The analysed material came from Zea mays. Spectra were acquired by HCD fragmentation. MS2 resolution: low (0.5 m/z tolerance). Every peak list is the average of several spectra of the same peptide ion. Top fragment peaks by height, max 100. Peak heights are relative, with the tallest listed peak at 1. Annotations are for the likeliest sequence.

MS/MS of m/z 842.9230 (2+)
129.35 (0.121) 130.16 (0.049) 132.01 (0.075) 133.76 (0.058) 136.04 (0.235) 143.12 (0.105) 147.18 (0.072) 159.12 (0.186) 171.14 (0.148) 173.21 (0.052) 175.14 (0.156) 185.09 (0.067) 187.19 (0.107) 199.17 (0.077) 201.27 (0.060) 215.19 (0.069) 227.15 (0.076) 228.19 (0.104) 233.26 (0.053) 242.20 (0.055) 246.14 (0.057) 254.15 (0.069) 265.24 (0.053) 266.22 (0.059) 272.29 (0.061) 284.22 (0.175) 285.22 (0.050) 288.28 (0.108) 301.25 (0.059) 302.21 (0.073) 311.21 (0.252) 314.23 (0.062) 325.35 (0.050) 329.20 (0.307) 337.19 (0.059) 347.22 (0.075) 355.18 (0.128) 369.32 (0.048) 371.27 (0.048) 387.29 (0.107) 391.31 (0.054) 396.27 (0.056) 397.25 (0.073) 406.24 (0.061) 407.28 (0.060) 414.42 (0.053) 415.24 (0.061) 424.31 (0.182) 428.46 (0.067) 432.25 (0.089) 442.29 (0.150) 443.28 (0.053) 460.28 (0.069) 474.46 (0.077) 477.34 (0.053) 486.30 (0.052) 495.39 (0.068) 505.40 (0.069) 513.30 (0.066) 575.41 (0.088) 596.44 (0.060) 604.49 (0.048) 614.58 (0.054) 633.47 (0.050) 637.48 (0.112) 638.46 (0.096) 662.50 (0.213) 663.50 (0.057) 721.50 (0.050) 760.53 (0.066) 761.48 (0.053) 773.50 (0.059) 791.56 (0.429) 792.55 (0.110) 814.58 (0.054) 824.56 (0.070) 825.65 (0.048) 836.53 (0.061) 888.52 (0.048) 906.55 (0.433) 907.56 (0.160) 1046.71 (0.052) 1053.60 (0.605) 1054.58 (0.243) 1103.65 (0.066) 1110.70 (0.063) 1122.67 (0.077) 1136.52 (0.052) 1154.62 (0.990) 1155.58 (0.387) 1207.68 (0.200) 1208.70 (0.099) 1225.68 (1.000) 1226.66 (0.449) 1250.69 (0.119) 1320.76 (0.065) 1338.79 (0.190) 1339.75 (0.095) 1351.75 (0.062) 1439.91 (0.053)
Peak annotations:
y1	175.14
y2	288.28
y3	387.29
y4	474.46
y5	575.41
y6	662.50
y7	791.56
y8	906.55
y9	1053.60
y10	1154.62
y11	1225.68
y12	1338.79
y13	1439.91
b2	159.12
b3	246.14
b4	347.22
b5	460.28
b11	1110.70
y3-H2O	369.32
y7-H2O	773.50
y8-H2O	888.52
y11-H2O	1207.68
y12-H2O	1320.76
b3-H2O	228.19
b4-H2O	329.20
b5-H2O	442.29
b6-H2O	513.30
a5	432.25
y6 iso1	663.50
y7 iso1	792.55
y8 iso1	907.56
y9 iso1	1054.58
y10 iso1	1155.58
y11 iso1	1226.66
y12 iso1	1339.75
Likeliest peptide: SASTLATFDESTSVLR (near certain)
Elemental formula: C71H117N19O28
Matched intensity: 60%
Residues whose order the peaks leave open: S1-A2